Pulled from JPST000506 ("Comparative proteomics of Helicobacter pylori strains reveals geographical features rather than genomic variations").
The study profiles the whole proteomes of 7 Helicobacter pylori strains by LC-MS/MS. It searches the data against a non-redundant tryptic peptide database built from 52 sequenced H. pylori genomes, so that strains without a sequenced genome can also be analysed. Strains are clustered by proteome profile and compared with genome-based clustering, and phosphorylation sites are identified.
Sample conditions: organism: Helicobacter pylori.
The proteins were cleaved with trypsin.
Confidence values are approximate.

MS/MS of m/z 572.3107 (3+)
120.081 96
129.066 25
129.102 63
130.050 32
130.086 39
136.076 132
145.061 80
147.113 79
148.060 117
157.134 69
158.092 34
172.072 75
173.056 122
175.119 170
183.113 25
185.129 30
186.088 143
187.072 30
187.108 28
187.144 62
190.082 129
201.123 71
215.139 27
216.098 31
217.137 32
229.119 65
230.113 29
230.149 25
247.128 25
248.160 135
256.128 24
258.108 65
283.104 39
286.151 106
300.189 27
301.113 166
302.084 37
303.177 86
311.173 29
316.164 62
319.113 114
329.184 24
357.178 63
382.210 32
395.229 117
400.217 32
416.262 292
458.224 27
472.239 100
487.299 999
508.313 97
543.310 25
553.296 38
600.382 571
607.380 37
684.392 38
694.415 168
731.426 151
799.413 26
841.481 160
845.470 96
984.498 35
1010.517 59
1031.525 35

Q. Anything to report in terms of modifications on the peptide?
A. The answer is no.

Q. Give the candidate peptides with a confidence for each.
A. LTQEVIDANMLAIQR [very high, 99%]

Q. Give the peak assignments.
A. 157.134 -> int LA-CO, 158.092 -> y1-NH3, 175.119 -> y1, 185.129 -> int LA, 186.088 -> int AN, 187.072 -> int DA, 187.144 -> a2, 201.123 -> int EV-CO, 215.139 -> b2, 229.119 -> int EV, 230.113 -> int TQ, 258.108 -> int QE, 286.151 -> y2-NH3, 301.113 -> int DAN, 303.177 -> y2, 316.164 -> int MLA, 357.178 -> int QEV, 416.262 -> y3, 458.224 -> int TQEV, 472.239 -> b4, 487.299 -> y4, 553.296 -> b5-H2O, 600.382 -> y5, 684.392 -> b6, 731.426 -> y6, 799.413 -> b7, 845.470 -> y7, 984.498 -> b9, 1031.525 -> y9

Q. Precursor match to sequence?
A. By calculation the m/z is 572.3101, which means an error of +1.1 ppm.